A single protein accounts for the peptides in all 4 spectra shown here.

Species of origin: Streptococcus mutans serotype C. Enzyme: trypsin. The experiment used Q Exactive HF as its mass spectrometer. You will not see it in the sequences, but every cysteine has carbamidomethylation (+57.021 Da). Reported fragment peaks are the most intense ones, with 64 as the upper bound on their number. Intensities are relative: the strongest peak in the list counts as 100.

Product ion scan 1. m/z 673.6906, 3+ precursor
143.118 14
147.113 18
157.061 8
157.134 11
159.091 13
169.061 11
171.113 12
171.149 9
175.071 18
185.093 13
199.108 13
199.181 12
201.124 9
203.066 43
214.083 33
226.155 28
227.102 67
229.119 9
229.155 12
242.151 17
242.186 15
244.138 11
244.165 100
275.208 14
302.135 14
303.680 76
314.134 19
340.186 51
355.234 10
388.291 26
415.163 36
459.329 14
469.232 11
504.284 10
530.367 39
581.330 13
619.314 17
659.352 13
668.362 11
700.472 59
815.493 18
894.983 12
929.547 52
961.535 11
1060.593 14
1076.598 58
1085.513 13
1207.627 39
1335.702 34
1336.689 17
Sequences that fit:
#1 GSSPELIQMFNN[Deamidated]GLAALKK, near certain
Assignments:
700.472: y7
1076.598: y10
929.547: y9
340.186: PEL internal
1207.627: y11
530.367: y5
1335.702: y12
214.083: b3-18
388.291: y3
314.134: SPE internal
147.113: y1
815.493: y8
242.151: GLA internal
275.208: y2
459.329: y4
581.330: PELIQ internal
668.362: y12^2+
355.234: LIQ internal

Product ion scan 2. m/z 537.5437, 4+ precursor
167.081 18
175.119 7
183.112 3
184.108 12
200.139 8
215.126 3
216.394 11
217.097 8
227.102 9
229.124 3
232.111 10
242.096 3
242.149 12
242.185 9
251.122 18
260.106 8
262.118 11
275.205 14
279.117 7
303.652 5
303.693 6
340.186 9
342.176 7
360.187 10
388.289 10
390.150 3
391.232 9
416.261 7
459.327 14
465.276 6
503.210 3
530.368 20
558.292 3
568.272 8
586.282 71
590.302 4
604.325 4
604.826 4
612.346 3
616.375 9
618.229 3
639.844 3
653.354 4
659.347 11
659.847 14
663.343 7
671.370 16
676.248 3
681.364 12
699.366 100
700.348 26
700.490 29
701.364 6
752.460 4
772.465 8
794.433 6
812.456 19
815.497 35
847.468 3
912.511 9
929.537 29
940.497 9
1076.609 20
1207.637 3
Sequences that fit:
#1 KGSSPELIQMFNN[Deamidated]GLAALKK, very likely
Assignments:
699.366: b7
586.282: b6
815.497: y8
929.537: y9
530.368: y5
1076.609: y10
812.456: b8
251.122: MF-28 internal
671.370: a7
275.205: y2
459.327: y4
659.847: y12-17^2+
242.149: IQ internal
681.364: b7-18
262.118: FN internal
232.111: QM-28 internal
360.187: b4
388.289: y3
242.185: LK internal
340.186: PEL internal
940.497: b9
912.511: y9-17
227.102: PE internal
260.106: QM internal
568.272: b6-18
279.117: MF internal
342.176: b4-18
465.276: y9^2+
794.433: b8-18
604.826: y11^2+ M+1
604.325: y11^2+
229.124: b5^2+
1207.637: y11

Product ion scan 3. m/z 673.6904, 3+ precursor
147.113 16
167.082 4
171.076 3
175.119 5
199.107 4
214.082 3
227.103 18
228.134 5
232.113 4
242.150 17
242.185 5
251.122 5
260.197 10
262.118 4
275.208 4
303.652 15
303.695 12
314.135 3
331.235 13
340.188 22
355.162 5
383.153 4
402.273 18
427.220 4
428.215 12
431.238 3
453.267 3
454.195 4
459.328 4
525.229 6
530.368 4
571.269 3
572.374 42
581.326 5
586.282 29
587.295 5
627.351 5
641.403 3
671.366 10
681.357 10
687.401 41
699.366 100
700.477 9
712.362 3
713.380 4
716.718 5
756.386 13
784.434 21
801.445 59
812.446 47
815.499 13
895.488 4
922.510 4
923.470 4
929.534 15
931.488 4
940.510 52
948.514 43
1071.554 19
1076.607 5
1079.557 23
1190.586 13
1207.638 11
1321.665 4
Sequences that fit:
#1 KGSSPELIQMFNN[Deamidated]GLAALK, near certain
Assignments:
699.366: b7
801.445: y8
940.510: b9
812.446: b8
948.514: y9
572.374: y6
687.401: y7
586.282: b6
1079.557: y10
340.188: PEL internal
1071.554: b10
402.273: y4
227.103: PE internal
242.150: IQ internal
147.113: y1
331.235: y3
1190.586: y11-17
260.197: y2
681.357: b7-18
581.326: PELIQ internal
242.185: y2-18
931.488: y9-17
922.510: b9-18
262.118: FN internal
199.107: PE-28 internal
427.220: SPEL internal
314.135: SPE internal
453.267: PELI internal

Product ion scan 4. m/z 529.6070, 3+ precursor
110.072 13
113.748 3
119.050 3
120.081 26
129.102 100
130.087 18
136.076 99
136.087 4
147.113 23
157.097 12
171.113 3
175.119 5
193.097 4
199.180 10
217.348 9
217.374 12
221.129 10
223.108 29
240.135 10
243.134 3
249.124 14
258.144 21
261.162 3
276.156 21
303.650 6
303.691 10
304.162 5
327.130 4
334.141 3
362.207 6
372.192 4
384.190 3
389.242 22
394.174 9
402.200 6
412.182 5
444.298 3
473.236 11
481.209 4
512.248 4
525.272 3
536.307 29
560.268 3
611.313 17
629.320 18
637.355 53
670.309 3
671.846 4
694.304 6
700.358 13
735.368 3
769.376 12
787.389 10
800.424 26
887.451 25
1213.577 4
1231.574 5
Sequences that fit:
#1 VGAKN[Deamidated]GTASYTFLEK, very likely
Assignments:
129.102: a2
136.076: imm. Y
637.355: y5
536.307: y4
120.081: imm. F
800.424: y6
887.451: y7
147.113: y1
389.242: y3
258.144: y2-18
276.156: y2
629.320: b7
130.087: y1-17
611.313: b7-18
249.124: TF internal
700.358: b8
157.097: b2
769.376: b9-18
221.129: TF-28 internal
787.389: b9
362.207: TFL internal
402.200: KN[Deamidated]GT internal
1231.574: y11
1213.577: y11-18
261.162: FL internal
525.272: YTFL internal
735.368: y14-18^2+
243.134: LE internal

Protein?
ABC transporter substrate-binding protein/permease (IGS65_004085, A0AAX1K5A2).

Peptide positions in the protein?
VGAKNGTASYTFLEK (382-396), KGSSPELIQMFNNGLAALK (461-479), KGSSPELIQMFNNGLAALKK (461-480), GSSPELIQMFNNGLAALKK (462-480).

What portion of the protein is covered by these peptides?
5% (35 of 728 residues).